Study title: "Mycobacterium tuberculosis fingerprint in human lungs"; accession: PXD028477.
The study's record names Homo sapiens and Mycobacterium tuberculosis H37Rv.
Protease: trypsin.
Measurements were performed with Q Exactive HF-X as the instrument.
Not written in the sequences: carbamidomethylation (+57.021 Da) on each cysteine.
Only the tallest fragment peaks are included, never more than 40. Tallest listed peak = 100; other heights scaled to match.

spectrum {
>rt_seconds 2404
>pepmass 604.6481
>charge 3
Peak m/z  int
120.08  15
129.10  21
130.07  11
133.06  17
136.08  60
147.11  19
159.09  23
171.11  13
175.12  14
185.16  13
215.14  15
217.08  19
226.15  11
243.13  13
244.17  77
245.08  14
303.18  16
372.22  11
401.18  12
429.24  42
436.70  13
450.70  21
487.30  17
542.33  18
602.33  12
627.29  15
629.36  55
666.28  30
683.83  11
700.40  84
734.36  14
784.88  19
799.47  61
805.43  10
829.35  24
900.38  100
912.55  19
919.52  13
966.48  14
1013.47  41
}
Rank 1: VEHDGQYAIVASLGGAPK
Conf.: 99%
Runners-up: none found
Modifications: none | Molecular formula: C80H126N22O26 | Theoretical neutral mass: 1810.9214 Da | Precursor mass error: +0.6 ppm | Intensity explained: 71% | Backbone bonds with an ion: 11 of 17 | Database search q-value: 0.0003 | Source protein: F420H(2)-dependent quinone reductase Rv1558 (Rv1558, P9WP11) | Precursor neutral mass: 1810.922 Da | Order taken from the database: V1-Q6, G15-A16
Peak assignments:
b8	900.38
y8	700.40
y2	244.17
y9	799.47
imm Y	136.08
y7	629.36
y5	429.24
b9	1013.47
b6	666.28
b7	829.35
b8++	450.70
y1-H2O	129.10
y10	912.55
y1	147.11
y6	542.33
b12-NH3++	627.29
internal-VA	171.11
y4	372.22
b13-NH3++	683.83
y2-H2O	226.15